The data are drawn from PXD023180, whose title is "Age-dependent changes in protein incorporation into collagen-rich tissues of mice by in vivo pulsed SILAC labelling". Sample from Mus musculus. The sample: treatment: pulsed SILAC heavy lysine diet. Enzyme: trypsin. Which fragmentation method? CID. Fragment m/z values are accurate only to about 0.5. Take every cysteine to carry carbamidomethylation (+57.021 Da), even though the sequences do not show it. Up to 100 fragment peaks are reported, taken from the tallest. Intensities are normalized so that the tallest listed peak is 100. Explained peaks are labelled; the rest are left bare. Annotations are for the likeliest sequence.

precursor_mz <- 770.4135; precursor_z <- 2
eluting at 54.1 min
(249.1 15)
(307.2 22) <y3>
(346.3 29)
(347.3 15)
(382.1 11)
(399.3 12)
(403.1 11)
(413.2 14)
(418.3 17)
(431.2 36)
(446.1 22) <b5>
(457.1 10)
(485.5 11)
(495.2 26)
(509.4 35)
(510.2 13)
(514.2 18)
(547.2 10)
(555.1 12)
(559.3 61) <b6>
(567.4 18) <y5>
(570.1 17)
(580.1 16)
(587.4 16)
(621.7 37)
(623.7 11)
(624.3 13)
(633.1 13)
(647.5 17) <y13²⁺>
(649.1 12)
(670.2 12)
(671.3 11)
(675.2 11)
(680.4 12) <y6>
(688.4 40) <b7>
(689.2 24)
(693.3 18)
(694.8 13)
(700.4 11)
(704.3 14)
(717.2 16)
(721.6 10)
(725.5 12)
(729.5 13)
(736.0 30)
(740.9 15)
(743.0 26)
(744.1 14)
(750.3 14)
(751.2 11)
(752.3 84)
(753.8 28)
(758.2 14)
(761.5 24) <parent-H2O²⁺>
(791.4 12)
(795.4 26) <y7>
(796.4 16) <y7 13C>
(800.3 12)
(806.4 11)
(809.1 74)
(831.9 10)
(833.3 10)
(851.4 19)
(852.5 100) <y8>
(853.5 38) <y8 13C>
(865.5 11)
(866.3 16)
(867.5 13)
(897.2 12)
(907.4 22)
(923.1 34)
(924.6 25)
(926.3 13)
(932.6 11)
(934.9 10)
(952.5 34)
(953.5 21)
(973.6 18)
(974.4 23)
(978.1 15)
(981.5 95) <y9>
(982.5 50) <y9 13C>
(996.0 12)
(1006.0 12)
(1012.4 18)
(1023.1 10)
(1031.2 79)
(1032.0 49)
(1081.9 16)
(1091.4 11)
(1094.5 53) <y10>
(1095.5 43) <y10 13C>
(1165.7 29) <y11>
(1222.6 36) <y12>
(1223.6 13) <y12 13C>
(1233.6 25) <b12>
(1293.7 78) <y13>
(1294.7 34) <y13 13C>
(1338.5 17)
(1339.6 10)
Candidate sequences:
* VM(+15.99)AGALEGDLFIGPK(+6.02) (possible, 50%)
* VM(+15.99)AGALEGDIFIGPK(+6.02) (possible, 50%)